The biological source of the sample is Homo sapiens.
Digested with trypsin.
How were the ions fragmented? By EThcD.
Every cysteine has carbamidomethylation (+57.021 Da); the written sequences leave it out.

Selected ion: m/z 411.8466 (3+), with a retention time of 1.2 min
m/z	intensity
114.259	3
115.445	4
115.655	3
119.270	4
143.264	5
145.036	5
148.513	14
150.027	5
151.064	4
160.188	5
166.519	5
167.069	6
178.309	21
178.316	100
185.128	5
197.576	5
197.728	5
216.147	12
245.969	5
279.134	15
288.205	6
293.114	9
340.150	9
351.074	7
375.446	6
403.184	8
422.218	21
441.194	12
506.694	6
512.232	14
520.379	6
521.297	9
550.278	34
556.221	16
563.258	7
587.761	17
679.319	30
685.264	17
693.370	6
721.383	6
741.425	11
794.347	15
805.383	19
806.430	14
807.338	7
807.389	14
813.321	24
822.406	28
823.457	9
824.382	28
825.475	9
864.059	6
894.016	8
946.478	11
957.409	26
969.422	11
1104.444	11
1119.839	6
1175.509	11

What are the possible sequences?
TM(ox)RQEDYM(ox)K
Reliability: firm

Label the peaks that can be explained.
c4 at 550.278, c5 at 679.319, c7 at 957.409, z6 at 813.321, c3 at 422.218, z5 at 685.264, z4 at 556.221, c6 at 794.347, z3 at 441.194, c8 at 1104.444, z7 at 969.422

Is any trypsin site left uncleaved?
1, C-terminal to R3.

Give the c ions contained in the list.
c3, c4, c5, c6, c7 and c8.